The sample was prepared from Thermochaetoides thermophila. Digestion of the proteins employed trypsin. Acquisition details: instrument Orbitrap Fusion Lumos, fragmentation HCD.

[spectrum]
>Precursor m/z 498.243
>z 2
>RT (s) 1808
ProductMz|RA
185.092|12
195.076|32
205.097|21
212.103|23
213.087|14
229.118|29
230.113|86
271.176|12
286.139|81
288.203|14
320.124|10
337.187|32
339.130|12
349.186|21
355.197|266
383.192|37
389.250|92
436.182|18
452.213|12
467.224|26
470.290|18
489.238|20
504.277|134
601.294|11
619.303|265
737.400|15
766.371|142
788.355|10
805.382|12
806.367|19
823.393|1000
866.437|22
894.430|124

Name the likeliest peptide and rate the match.
TAGFDDTIR, very high, 99%

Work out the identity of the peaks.
- internal-GF, 205.10
- b3-H2O, 212.10
- b3, 230.11
- y2-NH3, 271.18
- y2, 288.20
- internal-GFD, 320.12
- y3, 389.25
- parent-H2O++, 489.24
- y4, 504.28
- y5-H2O, 601.29
- y5, 619.30
- y6, 766.37
- y7-H2O, 805.38
- y7-NH3, 806.37
- y7, 823.39
- y8, 894.43

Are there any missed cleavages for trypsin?
None present.

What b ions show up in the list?
b3.

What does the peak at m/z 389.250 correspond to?
The ion y3 accounts for m/z 389.250: the last 3 residues (TIR), charge 1+.

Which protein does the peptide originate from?
2-nitropropane dioxygenase-like protein (CTHT_0038630, G0S8M6, Chaetomium thermophilum), residues 246 to 254.